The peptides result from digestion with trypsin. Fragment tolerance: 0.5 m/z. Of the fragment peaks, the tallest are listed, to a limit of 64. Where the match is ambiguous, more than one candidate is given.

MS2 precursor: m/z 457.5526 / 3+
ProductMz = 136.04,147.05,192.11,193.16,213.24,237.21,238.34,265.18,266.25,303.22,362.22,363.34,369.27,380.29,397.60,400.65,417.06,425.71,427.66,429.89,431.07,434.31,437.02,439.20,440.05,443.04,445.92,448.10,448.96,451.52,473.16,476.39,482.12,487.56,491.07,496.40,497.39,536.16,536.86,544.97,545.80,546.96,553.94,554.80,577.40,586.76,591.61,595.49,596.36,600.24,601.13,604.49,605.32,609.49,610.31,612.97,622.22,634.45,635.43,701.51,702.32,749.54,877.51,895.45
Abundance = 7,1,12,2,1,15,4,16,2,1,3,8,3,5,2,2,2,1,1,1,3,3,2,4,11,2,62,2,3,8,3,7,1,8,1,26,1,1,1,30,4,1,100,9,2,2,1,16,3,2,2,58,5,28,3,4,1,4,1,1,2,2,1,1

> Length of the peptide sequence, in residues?
The peptide has 12 residues.

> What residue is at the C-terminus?
K = lysine.

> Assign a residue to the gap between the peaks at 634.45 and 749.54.
It works out to 115.09, which fits aspartate (D) (residue mass 115.03).

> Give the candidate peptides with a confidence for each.
YTDNKDGTITDK
How sure: 99%
Next best: nothing close

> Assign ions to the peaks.
237.21: a2
265.18: b2
362.22: b3-H2O
363.34: y3
369.27: b6 2+
380.29: b3
476.39: y4
496.40: y9 2+
544.97: y10-H2O 2+
553.94: y10 2+
595.49: y11-H2O 2+
604.49: y11 2+
612.97: b11 2+
634.45: y6
635.43: y6 isotope
749.54: y7
895.45: b8

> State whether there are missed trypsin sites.
1, namely after K5.

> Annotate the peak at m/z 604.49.
That's y11 2+ at m/z 604.49, in other words the last 11 residues (TDNKDGTITDK), charge 2+.

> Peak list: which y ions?
y3, y4, y6, y7, y9, y10 and y11.